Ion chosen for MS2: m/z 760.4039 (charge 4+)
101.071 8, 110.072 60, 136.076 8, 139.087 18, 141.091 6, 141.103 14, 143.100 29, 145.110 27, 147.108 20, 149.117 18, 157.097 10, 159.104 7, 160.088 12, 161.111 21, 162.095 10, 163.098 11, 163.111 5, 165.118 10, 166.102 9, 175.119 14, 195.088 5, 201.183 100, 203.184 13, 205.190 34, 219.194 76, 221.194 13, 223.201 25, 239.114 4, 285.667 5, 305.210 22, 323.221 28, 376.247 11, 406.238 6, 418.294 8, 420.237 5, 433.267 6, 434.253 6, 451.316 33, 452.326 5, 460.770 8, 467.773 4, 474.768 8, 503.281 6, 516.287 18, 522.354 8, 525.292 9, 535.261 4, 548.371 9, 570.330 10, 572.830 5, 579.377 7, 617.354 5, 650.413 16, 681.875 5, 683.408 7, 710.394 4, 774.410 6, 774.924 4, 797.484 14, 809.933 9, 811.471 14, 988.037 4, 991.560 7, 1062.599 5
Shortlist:
1) (itraq8)-AGHLQHTIAEGQAMVQAGHFGAAK(itraq8): 0.90
Modified residues: an iTRAQ 8-plex tag on the N-terminus and an iTRAQ 8-plex tag on K24 | Molecular formula: C119[13C]14H212N40[15N]2O37S | Theoretical neutral mass: 3037.6130 Da | Precursor error: -8.7 ppm | Intensity explained: 33% | Bonds covered: 18 of 23 | Stretches of unproven order: I8-A9, G11-Q12, M14-Q16, G21-A22
Peak annotations: y1 (451.316), y2 (522.354), y4 (650.413), y5 (797.484), y6++ (467.773), y7 (991.560), y8 (1062.599), b1 (376.247), b2 (433.267), b3 (570.330), b3++ (285.667), b4 (683.408), b5 (811.471), b5++ (406.238), b6++ (474.768), b7++ (525.292), b9++ (617.354), b10++ (681.875), b12++ (774.410), b13++ (809.933), b7-H2O++ (516.287), b8-H2O++ (572.830), immonium Q (101.071), immonium H (110.072), cleaved tag (305.210)

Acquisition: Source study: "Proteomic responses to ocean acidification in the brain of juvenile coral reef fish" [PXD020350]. The sample comes from Acanthochromis polyacanthus. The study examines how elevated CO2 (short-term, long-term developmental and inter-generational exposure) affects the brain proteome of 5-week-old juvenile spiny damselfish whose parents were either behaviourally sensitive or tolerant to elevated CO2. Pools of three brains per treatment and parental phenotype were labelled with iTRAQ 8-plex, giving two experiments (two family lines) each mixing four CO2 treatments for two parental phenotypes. Sample details: material: whole brain; time: juvenile, 5 weeks old; extract: protein, tryptic peptides, SCX fractionated; mixed channels: control and elevated CO2 (short-term, long-term, inter-generational) for sensitive and tolerant parental phenotypes. Enzymatic digestion was performed using trypsin. Acquisition instrument: Q Exactive HF.